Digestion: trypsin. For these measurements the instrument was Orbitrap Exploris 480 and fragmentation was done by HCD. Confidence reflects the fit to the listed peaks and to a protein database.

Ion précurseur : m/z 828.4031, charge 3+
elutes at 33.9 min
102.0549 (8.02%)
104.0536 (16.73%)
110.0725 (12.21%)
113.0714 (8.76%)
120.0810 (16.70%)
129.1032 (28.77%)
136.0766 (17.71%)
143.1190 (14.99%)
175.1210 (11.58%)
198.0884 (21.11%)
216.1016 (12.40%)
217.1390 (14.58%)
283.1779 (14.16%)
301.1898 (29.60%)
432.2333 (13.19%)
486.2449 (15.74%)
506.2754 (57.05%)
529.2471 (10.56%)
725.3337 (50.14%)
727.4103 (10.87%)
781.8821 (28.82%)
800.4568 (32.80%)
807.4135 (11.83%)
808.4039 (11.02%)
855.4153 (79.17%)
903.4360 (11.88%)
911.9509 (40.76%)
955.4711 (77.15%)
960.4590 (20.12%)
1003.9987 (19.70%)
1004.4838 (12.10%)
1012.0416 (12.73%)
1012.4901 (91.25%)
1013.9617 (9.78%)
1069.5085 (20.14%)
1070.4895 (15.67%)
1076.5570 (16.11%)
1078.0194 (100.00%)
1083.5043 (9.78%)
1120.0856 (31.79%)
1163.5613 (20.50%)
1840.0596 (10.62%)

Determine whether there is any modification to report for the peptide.
None to report.

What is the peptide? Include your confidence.
  GTGIMNSIFLGYEEHRGDFPSR, 0.99

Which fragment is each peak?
{"y1": 175.1210, "y4": 506.2754, "y8^2": 486.2449, "y12^2": 725.3337, "y13^2": 781.8821, "y14^2": 855.4153, "y15^2": 911.9509, "y16^2": 955.4711, "y17^2": 1012.4901, "y18^2": 1078.0194, "b3": 216.1016, "b16^2": 903.4360, "y9-NH3": 1083.5043, "y17-NH3^2": 1003.9987, "y18-NH3^2": 1069.5085, "b3-H2O": 198.0884, "Imm-E": 102.0549, "Imm-M": 104.0536, "Imm-H": 110.0725, "Imm-F": 120.0810, "Imm-Y": 136.0766}